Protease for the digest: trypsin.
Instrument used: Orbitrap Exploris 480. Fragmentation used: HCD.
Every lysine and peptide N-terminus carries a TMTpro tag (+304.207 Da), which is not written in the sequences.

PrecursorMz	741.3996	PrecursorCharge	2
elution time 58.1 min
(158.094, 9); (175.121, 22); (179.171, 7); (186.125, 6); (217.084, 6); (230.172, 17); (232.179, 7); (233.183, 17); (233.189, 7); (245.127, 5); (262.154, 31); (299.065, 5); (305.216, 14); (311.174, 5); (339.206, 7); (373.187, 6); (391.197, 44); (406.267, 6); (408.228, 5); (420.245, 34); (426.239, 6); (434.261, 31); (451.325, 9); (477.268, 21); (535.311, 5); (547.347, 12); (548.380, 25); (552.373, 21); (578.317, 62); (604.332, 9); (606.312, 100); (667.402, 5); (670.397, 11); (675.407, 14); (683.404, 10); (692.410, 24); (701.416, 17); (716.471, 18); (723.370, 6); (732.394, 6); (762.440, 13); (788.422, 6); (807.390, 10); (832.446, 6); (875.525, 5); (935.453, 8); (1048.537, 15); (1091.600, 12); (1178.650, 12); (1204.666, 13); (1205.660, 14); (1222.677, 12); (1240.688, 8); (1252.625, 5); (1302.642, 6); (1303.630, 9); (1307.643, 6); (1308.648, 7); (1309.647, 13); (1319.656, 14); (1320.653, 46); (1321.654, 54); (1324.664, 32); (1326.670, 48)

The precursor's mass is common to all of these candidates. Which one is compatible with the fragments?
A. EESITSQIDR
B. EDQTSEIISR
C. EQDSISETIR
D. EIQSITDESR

Option: D; peptide: EIQSITDESR.

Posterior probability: 0.99
Peak assignments: 158.094 = y1-NH3, 175.121 = y1, 245.127 = y2-NH3, 262.154 = y2, 305.216 = cleaved tag, 373.187 = y3-H2O, 391.197 = y3, 406.267 = a1, 434.261 = b1, 547.347 = b2, 675.407 = b3, 732.394 = precursor-H2O^2+, 762.440 = b4, 807.390 = y7, 875.525 = b5, 935.453 = y8, 1048.537 = y9, 1091.600 = b7